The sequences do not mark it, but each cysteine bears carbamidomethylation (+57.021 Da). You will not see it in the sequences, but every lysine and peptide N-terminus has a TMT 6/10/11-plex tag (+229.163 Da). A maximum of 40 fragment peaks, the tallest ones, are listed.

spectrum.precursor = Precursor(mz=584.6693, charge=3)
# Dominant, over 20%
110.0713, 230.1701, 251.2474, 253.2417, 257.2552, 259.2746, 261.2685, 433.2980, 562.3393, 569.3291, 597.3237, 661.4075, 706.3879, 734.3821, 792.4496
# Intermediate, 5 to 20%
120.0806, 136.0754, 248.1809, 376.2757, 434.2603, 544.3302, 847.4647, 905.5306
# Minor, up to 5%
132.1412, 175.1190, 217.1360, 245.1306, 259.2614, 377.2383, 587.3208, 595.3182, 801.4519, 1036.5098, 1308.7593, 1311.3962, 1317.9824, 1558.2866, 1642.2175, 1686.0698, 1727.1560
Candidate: FGYHIIMVEGK
Match probability: 0.99
PTMs: only the fixed ones | Chemical formula: C77[13C]8H132N16[15N]2O19S | Precursor mass error: +0.8 ppm | Explained intensity: 71% | Cleavages seen: 10 of 10 | Species: Mytilus galloprovincialis | Measured neutral mass: 1750.986 Da
Annotated peaks: y1 = 376.2757, y2 = 433.2980, y3 = 562.3393, y4 = 661.4075, y5 = 792.4496, y6 = 905.5306, b1 = 377.2383, b2 = 434.2603, b3 = 597.3237, b4 = 734.3821, b5 = 847.4647, y3-18 = 544.3302, a3 = 569.3291, a4 = 706.3879, internal IM-28 = 217.1360, internal IM = 245.1306, immonium H = 110.0713, immonium F = 120.0806, immonium Y = 136.0754, cleaved tag = 230.1701

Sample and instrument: Derived from Mytilus galloprovincialis. The sample: run type: fraction series; material: gills; mixed conditions: control, solvent control (acetone) and TDCPP 10 µg/L at 7 and 28 days; extract: high pH reversed-phase peptide fraction; fraction: fraction 7. Digestion of the proteins employed trypsin. Acquired on LTQ Orbitrap Elite.